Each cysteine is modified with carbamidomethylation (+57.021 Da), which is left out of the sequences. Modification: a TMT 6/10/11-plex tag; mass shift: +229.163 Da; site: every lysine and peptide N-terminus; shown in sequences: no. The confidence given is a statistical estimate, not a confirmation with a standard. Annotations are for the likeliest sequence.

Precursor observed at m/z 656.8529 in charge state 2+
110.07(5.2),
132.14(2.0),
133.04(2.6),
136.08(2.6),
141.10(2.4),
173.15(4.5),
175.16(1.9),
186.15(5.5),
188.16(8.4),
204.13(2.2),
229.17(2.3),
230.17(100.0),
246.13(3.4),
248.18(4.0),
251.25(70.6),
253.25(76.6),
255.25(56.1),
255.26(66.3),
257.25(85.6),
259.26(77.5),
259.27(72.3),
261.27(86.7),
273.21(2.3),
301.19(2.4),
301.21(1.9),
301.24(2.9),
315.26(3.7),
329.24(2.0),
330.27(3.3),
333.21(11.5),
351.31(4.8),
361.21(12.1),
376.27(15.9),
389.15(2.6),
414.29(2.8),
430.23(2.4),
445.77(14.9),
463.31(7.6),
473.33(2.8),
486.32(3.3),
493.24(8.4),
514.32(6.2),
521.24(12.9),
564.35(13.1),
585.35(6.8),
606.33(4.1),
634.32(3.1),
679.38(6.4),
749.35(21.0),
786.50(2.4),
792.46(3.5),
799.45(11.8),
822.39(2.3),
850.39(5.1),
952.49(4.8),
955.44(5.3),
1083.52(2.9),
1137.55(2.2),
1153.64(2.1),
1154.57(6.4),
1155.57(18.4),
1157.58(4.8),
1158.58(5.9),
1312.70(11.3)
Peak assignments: 133.04 (C(cam) immonium); 230.17 (whole tag); 333.21 (a1); 361.21 (b1); 376.27 (y1); 463.31 (y2); 493.24 (a2); 521.24 (b2); 564.35 (y3); 606.33 (a3); 634.32 (b3); 679.38 (y4); 749.35 (b4); 792.46 (y5); 850.39 (b5); 952.49 (y6); 1312.70 (precursor)
First choice: MCLDTSK - good
Modifications: only the fixed ones
Calculated mass: 1311.6932 Da
Error: -1.5 ppm
Intensity explained: 24%
Backbone bonds with an ion: 6 of 6
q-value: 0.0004
Protein match: Endothelin-converting enzyme 1 (MGAL_10B028404, A0A8B6C8M8)
Position in protein: 192-198
Species: Mytilus galloprovincialis
Order not fixed by the main ion series: none

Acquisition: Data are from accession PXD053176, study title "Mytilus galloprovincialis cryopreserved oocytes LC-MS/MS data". In terms of species, the sample is from Mytilus galloprovincialis. Conditions of this sample: material: oocytes; multiplexed conditions: seawater control, DMSO 1.5 M, ethylene glycol 1.5 M, each cryoprotectant with flash freezing or monitored slow freezing; fraction: 5. Protein cleavage by trypsin. Tandem mass spectra were obtained on LTQ Orbitrap Elite.